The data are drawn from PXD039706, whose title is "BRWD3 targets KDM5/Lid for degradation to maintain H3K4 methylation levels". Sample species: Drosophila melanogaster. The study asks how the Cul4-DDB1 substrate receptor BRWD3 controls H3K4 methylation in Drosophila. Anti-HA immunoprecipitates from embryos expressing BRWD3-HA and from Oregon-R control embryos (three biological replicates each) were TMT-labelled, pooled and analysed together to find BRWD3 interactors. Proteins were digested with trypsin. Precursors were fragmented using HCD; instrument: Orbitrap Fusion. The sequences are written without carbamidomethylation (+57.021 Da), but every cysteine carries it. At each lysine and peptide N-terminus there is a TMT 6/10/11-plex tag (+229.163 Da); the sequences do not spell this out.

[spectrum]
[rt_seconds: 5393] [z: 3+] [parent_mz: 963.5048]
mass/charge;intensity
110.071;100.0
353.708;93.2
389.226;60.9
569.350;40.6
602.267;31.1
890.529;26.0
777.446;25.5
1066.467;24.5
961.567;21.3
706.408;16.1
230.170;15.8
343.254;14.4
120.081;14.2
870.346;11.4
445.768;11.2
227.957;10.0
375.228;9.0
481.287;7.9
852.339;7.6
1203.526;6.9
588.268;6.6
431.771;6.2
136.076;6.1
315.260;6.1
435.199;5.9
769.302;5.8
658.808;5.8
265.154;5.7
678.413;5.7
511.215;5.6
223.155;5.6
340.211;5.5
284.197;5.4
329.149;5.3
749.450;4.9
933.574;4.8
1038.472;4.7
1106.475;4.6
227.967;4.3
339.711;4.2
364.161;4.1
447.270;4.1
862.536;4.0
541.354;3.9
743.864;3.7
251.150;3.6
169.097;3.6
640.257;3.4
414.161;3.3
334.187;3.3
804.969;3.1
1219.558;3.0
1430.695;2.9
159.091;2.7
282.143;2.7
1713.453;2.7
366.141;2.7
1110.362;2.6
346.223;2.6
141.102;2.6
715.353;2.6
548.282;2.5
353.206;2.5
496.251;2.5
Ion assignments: 110.071 imm(H), 120.081 imm(F), 136.076 imm(Y), 141.102 internal AP-CO, 169.097 internal AP, 223.155 internal HI-CO, 230.170 tag ion, 251.150 internal HI, 282.143 internal PPS, 284.197 internal IIG, 315.260 a1, 329.149 y2, 334.187 internal PVH, 343.254 b1, 353.708 b4²⁺, 364.161 internal PEH, 389.226 b5²⁺, 414.161 internal PSGGD, 435.199 internal PEHA, 445.768 b6²⁺, 447.270 internal PVHI, 481.287 b7²⁺, 511.215 internal PPSGGD, 541.354 a3, 548.282 internal PEHAL, 569.350 b3, 678.413 a4, 706.408 b4, 749.450 a5, 777.446 b5, 862.536 a6, 890.529 b6, 933.574 a7, 961.567 b7
ID: LPEHALAPPSGGDEETPVHIIGLFY (confidence 90%)
Modified residues: only the fixed ones | Explained intensity: 74% | Bond coverage: 7 of 24 | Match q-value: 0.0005 | From protein: IGF-II mRNA-binding protein, isoform L (Imp, M9NF14) | Position in protein: 489-513 | Organism: Drosophila melanogaster | Cleavage: one end was not made by the enzyme | Stretches of unproven order: P2-E3, P8-L23, F24-Y25